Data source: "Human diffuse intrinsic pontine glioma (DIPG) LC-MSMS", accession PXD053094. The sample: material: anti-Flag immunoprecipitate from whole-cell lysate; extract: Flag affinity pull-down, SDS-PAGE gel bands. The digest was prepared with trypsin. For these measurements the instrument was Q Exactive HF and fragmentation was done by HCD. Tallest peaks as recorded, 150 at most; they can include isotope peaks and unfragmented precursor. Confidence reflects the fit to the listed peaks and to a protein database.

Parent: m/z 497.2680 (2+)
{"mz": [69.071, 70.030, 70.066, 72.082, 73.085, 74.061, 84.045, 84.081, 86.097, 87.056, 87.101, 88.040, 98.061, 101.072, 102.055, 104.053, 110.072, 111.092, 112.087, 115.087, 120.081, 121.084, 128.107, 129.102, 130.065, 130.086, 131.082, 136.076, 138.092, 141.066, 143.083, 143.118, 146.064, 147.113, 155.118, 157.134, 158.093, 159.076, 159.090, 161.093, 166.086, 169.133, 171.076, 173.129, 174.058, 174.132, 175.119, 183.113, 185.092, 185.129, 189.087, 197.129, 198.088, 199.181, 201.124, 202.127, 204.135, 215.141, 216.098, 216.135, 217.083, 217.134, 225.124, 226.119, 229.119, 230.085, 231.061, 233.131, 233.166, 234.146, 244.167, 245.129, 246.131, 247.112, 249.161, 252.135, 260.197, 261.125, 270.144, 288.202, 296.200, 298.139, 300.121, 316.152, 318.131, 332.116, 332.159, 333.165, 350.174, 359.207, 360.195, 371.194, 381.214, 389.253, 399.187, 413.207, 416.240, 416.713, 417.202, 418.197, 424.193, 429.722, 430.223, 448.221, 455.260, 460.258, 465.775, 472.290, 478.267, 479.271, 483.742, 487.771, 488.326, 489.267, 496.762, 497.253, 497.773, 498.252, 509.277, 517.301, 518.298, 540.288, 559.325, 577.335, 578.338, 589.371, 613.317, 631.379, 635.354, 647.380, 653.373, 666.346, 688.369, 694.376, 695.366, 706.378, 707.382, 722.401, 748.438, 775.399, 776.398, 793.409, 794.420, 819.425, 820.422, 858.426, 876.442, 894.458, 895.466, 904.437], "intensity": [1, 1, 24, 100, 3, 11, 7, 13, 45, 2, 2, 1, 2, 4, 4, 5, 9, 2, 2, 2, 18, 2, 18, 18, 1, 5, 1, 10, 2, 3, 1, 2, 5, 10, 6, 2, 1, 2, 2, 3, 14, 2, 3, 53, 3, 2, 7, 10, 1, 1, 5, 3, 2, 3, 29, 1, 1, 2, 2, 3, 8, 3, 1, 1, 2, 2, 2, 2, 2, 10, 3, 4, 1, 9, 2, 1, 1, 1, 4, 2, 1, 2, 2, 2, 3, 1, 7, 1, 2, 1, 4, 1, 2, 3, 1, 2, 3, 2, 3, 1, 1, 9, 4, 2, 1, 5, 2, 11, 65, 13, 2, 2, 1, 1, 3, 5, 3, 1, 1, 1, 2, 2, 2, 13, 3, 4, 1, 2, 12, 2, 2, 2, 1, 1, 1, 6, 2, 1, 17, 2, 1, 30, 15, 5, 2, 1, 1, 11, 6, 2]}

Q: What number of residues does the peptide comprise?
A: Length: 9 residues.

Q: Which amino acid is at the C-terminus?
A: Lysine, written K.

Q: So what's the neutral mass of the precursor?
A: Mass (neutral) 992.521 Da, computed as (m/z − 1.00728) × 2.

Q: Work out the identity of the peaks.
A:
* 147.113 = y_1 +K
* 234.146 = y_2 +S
* 381.214 = y_3 +F
* 478.267 = y_4 +P
* 577.335 = y_5 +V
* 706.378 = y_6 +E
* 793.409 = y_7 +S
* 894.458 = y_8 +T
* 201.124 = b_2 +VT
* 417.202 = b_4 +SE
* 613.317 = b_6 +VP
* 129.102 = y_1-H2O
* 130.086 = y_1-NH3
* 216.135 = y_2-H2O
* 460.258 = y_4-H2O
* 559.325 = y_5-H2O
* 688.369 = y_6-H2O
* 775.399 = y_7-H2O
* 876.442 = y_8-H2O
* 183.113 = b_2-H2O
* 270.144 = b_3-H2O
* 399.187 = b_4-H2O
* 173.129 = a_2
* 161.093 = TS-CO internal
* 169.133 = VP-CO internal
* 171.076 = TS-H2O internal
* 189.087 = TS internal
* 197.129 = VP internal
* 217.083 = SE internal
* 217.134 = PF-CO internal
* 229.119 = EV internal
* 245.129 = PF internal
* 298.139 = SEV-H2O internal
* 300.121 = TSE-H2O internal
* 316.152 = SEV internal
* 318.131 = TSE internal
* 332.159 = PFS internal
* 70.066 = immonium P
* 72.082 = immonium V
* 74.061 = immonium T
* 84.045 = immonium E-H2O
* 84.081 = immonium K-NH3
* 102.055 = immonium E
* 120.081 = immonium F
* 73.085 = immonium V+i
* 121.084 = immonium F+i
* 174.132 = a_2+i
* 202.127 = b_2+i
* 246.131 = PF internal+i
* 333.165 = PFS internal+i
* 479.271 = y_4+i
* 578.338 = y_5+i
* 707.382 = y_6+i
* 776.398 = y_7-H2O+i
* 794.420 = y_7+i
* 895.466 = y_8+i

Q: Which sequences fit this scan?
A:
  VTSEVPFSK, probability 99%

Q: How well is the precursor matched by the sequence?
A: Computed m/z 497.2662, giving +3.6 ppm error.

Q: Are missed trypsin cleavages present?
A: No, none.

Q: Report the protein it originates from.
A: Large ribosomal subunit protein eL22 (RPL22, P35268), residues 72 to 80.